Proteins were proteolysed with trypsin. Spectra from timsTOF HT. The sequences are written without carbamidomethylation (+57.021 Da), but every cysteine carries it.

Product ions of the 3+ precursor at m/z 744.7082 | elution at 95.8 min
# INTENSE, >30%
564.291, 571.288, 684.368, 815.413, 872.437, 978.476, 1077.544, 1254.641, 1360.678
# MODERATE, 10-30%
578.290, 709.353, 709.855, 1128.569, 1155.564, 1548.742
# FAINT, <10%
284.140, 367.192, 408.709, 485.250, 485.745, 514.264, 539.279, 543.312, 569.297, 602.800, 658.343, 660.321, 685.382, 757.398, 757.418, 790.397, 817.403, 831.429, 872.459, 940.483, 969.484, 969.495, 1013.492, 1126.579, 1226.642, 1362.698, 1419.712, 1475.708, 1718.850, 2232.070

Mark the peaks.
978.476 y_8, 815.413 y_7, 872.437 b_8, 1360.678 y_11, 1254.641 b_11, 571.288 y_5, 684.368 y_6, 1077.544 y_9, 578.290 b_10(2+), 1155.564 b_10, 709.855 b_12(2+) isotope, 1548.742 b_13, 709.353 b_12(2+), 1475.708 y_12, 1226.642 a_11, 539.279 y_9(2+), 543.312 b_5, 485.250 b_9(2+), 514.264 y_4, 284.140 int(PW), 757.418 b_7, 658.343 b_6, 367.192 y_3, 831.429 b_14(2+), 969.484 b_9, 790.397 int(PWVYMI), 1718.850 b_15

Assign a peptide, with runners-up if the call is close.
TKVDVDVDPWVYMIGFGYK
Posterior probability: 99%

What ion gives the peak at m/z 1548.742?
Identity of m/z 1548.742: b_13 - the first 13 residues (TKVDVDVDPWVYM), charge 1+.

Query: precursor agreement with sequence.
We calculate m/z 744.7064, so the error is +2.5 ppm.

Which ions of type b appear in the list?
b5, b6, b7, b8, b9, b10, b11, b12, b13, b14 and b15.

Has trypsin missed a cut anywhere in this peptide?
1 altogether: after K2.